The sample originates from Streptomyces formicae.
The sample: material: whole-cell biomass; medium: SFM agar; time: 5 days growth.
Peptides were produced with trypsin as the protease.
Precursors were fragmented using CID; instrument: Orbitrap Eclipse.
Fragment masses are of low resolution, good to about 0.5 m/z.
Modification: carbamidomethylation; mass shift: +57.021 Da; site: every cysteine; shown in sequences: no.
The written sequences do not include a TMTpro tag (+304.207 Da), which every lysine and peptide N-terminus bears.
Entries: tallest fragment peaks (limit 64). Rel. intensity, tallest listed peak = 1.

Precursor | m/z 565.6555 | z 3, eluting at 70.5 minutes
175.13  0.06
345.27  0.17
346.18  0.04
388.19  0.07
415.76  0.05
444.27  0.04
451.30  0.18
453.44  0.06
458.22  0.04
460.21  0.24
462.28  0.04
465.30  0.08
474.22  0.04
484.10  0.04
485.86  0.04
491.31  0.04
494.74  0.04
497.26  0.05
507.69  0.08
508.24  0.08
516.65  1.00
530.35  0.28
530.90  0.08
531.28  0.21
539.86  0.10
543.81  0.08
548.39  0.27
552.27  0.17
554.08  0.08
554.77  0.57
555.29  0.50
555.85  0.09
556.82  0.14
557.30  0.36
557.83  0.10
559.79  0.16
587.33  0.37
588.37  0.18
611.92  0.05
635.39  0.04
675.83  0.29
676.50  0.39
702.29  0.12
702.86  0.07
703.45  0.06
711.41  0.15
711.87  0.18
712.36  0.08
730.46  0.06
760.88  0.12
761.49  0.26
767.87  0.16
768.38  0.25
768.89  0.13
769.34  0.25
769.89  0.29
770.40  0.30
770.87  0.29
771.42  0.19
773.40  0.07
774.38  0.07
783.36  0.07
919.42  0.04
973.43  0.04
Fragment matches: 175.13 = y1 +R | 345.27 = y3 +AV | 474.22 = y4 +E | 587.33 = y5 +L | 702.29 = y6 +D | 773.40 = y7 +A | 973.43 = y9 +SL | 497.26 = b7^2 | 554.77 = b8^2 +D | 675.83 = b10^2 +LE | 711.87 = b11^2 +A | 760.88 = b12^2 +V | 559.79 = p-H2O^3 | 588.37 = y5 13C
Sequences that fit:
- RFGGSLADLEAVR	0.99
Precursor mass error: +0.6 ppm | Intensity explained: 23% | Backbone bonds with an ion: 8 of 12 | Source protein: Indole-3-glycerol phosphate synthase (trpC, A0ABY3WUP2) | Protein positions: 94-106